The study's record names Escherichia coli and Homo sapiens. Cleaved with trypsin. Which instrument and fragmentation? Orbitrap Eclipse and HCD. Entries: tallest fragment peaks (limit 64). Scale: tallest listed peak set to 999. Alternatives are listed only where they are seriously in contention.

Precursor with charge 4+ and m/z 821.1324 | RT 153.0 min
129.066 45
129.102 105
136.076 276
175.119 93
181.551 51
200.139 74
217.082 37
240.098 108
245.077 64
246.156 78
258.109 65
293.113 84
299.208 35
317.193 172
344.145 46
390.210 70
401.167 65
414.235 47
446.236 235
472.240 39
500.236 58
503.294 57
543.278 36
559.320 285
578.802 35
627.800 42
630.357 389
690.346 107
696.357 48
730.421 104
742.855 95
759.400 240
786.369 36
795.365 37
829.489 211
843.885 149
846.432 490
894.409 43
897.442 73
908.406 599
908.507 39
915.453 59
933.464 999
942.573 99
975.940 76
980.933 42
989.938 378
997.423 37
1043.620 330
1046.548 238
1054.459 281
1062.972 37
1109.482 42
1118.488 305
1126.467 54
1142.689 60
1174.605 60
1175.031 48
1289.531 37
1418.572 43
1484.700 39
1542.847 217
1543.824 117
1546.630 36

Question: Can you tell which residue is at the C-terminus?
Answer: R, arginine.

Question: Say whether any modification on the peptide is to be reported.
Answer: Yes, the peptide is modified: carbamidomethylation on C9.

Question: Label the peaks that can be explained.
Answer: {"y1": 175.119, "y2": 246.156, "y3": 317.193, "y4": 446.236, "y5": 559.320, "y6": 630.357, "y7": 759.400, "y8": 846.432, "y9": 933.464, "y10": 1046.548, "y11": 1174.605, "b2": 200.139, "b3": 299.208, "b4": 414.235, "b5": 543.278, "b6": 690.346, "b11(2+)": 627.800, "b13": 1484.700, "b13(2+)": 742.855, "b14(2+)": 786.369, "b15(2+)": 843.885, "b16(2+)": 908.406, "b17(2+)": 989.938, "b18(2+)": 1054.459, "b19(2+)": 1118.488, "b20(2+)": 1175.031, "y9-H2O": 915.453, "y11-H2O(2+)": 578.802, "b17-H2O(2+)": 980.933, "b19-H2O(2+)": 1109.482, "internal SE": 217.082, "internal EQ-H2O": 240.098, "internal DE": 245.077, "internal EQ": 258.109, "internal EY": 293.113, "internal VDE": 344.145, "internal KVDE": 472.240, "imm Y": 136.076}

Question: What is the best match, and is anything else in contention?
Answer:
#1 AKVDEFPLC(cam)GHMVSDEYEQLSSEALEAAR | 0.99

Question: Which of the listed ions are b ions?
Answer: b2, b3, b4, b5, b6, b11, b13, b14, b15, b16, b17, b18, b19 and b20.

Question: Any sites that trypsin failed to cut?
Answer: Count: 1. Location: after K2.